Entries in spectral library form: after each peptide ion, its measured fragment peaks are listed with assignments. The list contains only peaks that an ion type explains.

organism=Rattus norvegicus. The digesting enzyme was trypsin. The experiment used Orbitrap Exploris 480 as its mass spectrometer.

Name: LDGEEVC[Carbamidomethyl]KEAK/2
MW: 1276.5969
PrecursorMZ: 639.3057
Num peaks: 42
129.102 100 y1-H2O
133.043 8 Imm-C(cam)
147.113 66 y1
159.076 16 int GE-CO
173.056 11 int DG
187.071 35 int GE
201.123 62 a2
218.150 54 y2
229.118 63 b2
258.144 6 a3
259.093 7 int EE
260.106 7 int VC[Carbamidomethyl]
286.140 35 b3
289.133 29 int C[Carbamidomethyl]K
302.098 21 int DGE
316.114 25 int GEE
347.192 19 y3
387.187 12 a4
415.182 17 b4
418.175 14 int C[Carbamidomethyl]KE
423.213 10 y7-H2O^2
431.141 19 int DGEE
432.218 14 y7^2
475.288 27 y4
487.735 9 y8-H2O^2
489.213 11 int C[Carbamidomethyl]KEA
496.738 7 y8^2
516.243 7 y9-H2O^2
517.245 13 int EVC[Carbamidomethyl]K
525.249 76 y9^2
544.223 8 b5
573.757 9 y10-H2O^2
582.763 63 y10^2
630.300 15 parent-H2O^2
635.318 81 y5
734.387 66 y6
863.429 75 y7
992.473 14 y8
1049.493 80 y9
1060.462 11 b9
1131.488 6 b10
1164.520 64 y10
Estimated confidence: confident, 99%

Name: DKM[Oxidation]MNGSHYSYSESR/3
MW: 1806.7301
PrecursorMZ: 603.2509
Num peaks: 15
136.076 39 Imm-Y
175.119 53 y1
226.119 34 b2-H2O
244.129 22 b2
262.151 40 y2
459.184 12 b8^2
478.225 19 y4
581.916 8 parent-CH4SO^3
641.289 31 y5
728.322 100 y6
891.384 73 y7
1028.443 28 y8
1286.539 19 y11
1500.617 28 y13-CH4SO
1564.616 18 y13
Estimated confidence: fairly confident, 85%
Lower-ranked matches: DKMM[Oxidation]NGSHYSYSESR (doubtful, 15%)